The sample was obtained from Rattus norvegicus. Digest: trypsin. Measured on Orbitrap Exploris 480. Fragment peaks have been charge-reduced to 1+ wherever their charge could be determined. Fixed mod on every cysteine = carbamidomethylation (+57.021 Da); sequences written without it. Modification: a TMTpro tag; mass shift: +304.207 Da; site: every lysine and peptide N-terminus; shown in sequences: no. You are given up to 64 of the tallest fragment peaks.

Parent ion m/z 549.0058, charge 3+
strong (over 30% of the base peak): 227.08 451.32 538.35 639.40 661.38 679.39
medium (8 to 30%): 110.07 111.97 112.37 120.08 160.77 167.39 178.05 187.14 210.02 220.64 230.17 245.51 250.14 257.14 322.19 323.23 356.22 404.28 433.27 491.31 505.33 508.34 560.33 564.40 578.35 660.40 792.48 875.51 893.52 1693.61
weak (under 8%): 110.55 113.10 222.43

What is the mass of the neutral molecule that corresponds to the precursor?
The value is 1643.996 Da, the product of (m/z − 1.00728) and 3.

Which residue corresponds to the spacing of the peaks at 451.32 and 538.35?
Difference 87.03, in line with serine (S) (residue mass 87.03).

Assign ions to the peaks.
451.32 y1 +K
538.35 y2 +S
639.40 y3 +T
404.28 b1 +V
491.31 b2 +S
578.35 b3 +S
679.39 b4 +T
792.48 b5 +L
893.52 b6 +T
560.33 b3-H2O
661.38 b4-H2O
875.51 b6-H2O

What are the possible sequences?
VSSTLTLTSK
Confidence: 99%

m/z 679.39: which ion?
m/z 679.39: b4, the first 4 residues (VSST), charge 1+.

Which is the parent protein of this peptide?
FERRY endosomal RAB5 effector complex subunit 3 (Ferry3, D4A770), residues 542 to 551.

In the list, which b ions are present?
b1, b2, b3, b4, b5 and b6.